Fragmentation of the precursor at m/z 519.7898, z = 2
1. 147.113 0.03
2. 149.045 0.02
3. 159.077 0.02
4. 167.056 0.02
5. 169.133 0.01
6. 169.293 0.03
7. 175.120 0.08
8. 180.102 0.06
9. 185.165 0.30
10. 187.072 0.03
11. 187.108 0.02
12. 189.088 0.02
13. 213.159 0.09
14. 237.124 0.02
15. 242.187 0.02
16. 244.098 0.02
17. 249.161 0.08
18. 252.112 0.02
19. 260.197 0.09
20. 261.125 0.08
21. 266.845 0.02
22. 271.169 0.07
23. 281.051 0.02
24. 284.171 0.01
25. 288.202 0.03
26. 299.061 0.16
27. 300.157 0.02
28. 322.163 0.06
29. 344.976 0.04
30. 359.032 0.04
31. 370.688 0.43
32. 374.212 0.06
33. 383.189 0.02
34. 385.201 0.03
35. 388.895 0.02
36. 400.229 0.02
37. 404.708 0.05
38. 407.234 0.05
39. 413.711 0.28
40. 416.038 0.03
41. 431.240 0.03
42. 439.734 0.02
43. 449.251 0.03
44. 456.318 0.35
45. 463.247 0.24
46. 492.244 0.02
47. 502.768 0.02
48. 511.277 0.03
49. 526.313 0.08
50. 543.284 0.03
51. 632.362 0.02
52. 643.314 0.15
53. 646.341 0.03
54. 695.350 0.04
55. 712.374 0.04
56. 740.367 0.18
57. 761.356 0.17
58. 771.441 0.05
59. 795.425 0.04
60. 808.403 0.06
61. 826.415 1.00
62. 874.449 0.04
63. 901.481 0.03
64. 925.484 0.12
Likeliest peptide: IVGGGEHTLR
Estimated probability: 98%
PTMs: none | Elemental formula: C44H75N15O14 | Precursor error: +3.1 ppm | Bond coverage: 7 of 9 | Source protein: AP-4 complex subunit mu (AP4M, Q9SB50) | Order taken from the database: G5-E6, H7-T8
Peaks accounted for:
  826.415 y8
  185.165 a2
  413.711 y8++
  463.247 y9++
  925.484 y9
  213.159 b2
  526.313 y4
  175.120 y1
  808.403 y8-H2O
  404.708 y8-H2O++
  695.350 y6-NH3
  712.374 y6
  385.201 y7++
  187.072 int. GE
  288.202 y2
  511.277 p-NH3++
  242.187 a3
  159.077 int. GE-CO

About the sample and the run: Biological source: Arabidopsis thaliana. Sample conditions: material: cell suspension culture; extract: GSrhino affinity purification, on-bead digest. Peptides were generated by digestion with trypsin. Instrument for these spectra: Q Exactive.